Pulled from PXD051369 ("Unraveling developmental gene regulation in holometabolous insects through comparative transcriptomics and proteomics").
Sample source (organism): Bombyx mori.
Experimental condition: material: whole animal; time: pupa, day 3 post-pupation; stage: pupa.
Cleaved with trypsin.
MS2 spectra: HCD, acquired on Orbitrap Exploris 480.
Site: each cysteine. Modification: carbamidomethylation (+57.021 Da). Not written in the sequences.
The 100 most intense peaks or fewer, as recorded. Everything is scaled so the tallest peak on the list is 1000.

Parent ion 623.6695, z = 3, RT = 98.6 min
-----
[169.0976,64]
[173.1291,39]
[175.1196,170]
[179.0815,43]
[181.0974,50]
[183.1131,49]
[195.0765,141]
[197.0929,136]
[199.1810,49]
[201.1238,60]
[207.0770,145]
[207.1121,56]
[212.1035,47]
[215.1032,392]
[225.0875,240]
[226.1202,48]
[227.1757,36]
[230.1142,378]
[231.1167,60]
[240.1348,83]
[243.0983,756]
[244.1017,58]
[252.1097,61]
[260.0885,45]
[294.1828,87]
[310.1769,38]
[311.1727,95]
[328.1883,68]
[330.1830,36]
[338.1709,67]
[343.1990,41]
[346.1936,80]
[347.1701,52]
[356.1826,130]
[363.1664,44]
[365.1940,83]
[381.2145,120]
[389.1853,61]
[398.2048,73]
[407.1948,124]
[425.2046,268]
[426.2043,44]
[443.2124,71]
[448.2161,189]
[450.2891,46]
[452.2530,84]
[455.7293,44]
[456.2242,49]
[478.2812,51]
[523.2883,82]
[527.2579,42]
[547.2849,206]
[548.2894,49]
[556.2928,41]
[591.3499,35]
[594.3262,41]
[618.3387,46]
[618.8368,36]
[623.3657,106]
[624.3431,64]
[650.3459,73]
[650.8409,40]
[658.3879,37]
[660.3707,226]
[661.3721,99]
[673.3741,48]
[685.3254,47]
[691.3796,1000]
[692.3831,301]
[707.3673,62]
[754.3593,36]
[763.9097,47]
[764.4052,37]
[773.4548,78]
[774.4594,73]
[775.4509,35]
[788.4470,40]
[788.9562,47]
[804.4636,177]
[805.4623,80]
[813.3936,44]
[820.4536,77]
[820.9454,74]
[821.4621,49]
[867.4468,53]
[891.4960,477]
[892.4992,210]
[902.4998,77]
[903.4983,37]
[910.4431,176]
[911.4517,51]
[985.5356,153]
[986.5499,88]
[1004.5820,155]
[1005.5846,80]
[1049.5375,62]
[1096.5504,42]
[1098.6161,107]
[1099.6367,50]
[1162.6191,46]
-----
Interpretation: TQILNHLM[+15.9949]EILVTGDR - 99%
Elemental formula: C80H137N23O26S
Monoisotopic mass: 1867.9826 Da
Bond coverage: 13 of 15
Matched peaks: 175.1196 y1, 347.1701 y3, 448.2161 y4, 547.2849 y5, 660.3707 y6, 773.4548 y7, 902.4998 y8, 1049.5375 y9, 1162.6191 y10, 650.3459 y11^2, 707.3673 y12^2, 763.9097 y13^2, 820.4536 y14^2, 230.1142 b2, 343.1990 b3, 1096.5504 b9, 985.5356 y9-CH4SO, 1098.6161 y10-CH4SO, 788.4470 y14-CH4SO^2, 212.1035 b2-H2O, 231.1167 b2 13C, 548.2894 y5 13C, 661.3721 y6 13C, 764.4052 y13^2 13C, 774.4594 y7 13C, 903.4983 y8 13C